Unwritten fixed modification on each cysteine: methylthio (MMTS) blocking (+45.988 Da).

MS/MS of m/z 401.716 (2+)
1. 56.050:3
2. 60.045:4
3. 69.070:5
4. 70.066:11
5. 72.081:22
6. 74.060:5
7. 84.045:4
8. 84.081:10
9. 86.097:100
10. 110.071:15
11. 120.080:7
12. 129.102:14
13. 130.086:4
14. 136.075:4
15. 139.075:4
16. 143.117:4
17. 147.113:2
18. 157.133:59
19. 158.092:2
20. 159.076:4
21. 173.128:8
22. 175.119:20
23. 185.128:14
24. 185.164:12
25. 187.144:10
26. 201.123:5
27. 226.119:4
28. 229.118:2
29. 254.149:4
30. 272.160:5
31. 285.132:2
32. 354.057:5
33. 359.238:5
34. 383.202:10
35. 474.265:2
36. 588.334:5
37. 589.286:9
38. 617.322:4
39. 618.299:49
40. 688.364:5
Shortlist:
1. AISMPQR | 55%
2. other | 45%
Measured neutral mass: 801.417 Da
Fragment assignments: imm. S at 60.045 | imm. P at 70.066 | imm. Q-17 at 84.045 | imm. L/I at 86.097 | a2 at 157.133 | y1-17 at 158.092 | internal IS-28 at 173.128 | y1 at 175.119 | b2 at 185.128 | internal IS at 201.123 | internal PQ at 226.119 | b3-18 at 254.149 | b3 at 272.160 | y3-17 at 383.202 | y5 at 618.299

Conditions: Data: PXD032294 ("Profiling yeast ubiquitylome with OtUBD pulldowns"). Species of origin: Saccharomyces cerevisiae. Experimental condition: material: whole cell lysate, affinity pulldown eluate; medium: YPD; time: mid-exponential phase. Proteins were cut into peptides with trypsin. Data were collected on Q Exactive.